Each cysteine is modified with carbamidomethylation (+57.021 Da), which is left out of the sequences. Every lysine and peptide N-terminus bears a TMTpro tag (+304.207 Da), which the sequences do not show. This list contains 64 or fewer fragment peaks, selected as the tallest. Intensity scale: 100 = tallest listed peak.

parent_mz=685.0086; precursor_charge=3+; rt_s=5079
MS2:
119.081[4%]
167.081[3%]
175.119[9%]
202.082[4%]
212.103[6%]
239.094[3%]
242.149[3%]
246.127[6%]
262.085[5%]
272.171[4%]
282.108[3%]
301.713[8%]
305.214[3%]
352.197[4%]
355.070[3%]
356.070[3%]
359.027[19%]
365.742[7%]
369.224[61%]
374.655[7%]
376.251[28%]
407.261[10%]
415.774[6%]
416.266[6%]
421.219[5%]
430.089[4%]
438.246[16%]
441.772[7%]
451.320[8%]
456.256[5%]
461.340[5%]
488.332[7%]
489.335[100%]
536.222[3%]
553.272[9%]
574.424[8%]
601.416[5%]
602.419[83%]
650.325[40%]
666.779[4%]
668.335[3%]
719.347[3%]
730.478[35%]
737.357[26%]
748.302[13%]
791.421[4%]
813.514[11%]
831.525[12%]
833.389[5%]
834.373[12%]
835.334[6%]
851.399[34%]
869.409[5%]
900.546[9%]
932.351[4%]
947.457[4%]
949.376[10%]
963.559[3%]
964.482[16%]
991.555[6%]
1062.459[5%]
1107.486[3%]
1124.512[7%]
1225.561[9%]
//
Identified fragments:
* 175.119 = y1 +R
* 272.171 = y2 +P
* 369.224 = y3 +P
* 536.222 = y4 +S(+79.97)
* 748.302 = y6 +PD
* 374.655 = y6++
* 835.334 = y7 +S
* 949.376 = y8 +N
* 1062.459 = y9 +L
* 376.251 = b1 +A
* 489.335 = b2 +L
* 602.419 = b3 +I
* 730.478 = b4 +Q
* 831.525 = b5 +T
* 991.555 = b6 +C
* 352.197 = y3-NH3
* 438.246 = y4-H3PO4
* 553.272 = y5-H3PO4
* 650.325 = y6-H3PO4
* 737.357 = y7-H3PO4
* 851.399 = y8-H3PO4
* 932.351 = y8-NH3
* 964.482 = y9-H3PO4
* 1124.512 = y10-H3PO4
* 1225.561 = y11-H3PO4
* 813.514 = b5-H2O
* 461.340 = a2
* 574.424 = a3
* 963.559 = a6
* 202.082 = internal NS
* 242.149 = internal IQ
* 262.085 = internal TC
* 305.214 = whole tag
Interpretation: ALIQTCLNSPDS(+79.97)PPR
Reliability: 99%
Competing matches: none in contention
Theoretical neutral mass: 2052.0036 Da
Precursor mass error: +0.2 ppm
Matched intensity: 77%
Organism: Mus musculus
Residues the ladder does not order: P10-D11

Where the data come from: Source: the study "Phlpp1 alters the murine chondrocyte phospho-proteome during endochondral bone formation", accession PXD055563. The sample material stems from Mus musculus. Experimental condition: material: chondrocytes; extract: phosphopeptide enriched (Fe-NTA); fraction: 03. Enzyme: trypsin. MS instrument: Orbitrap Fusion Lumos.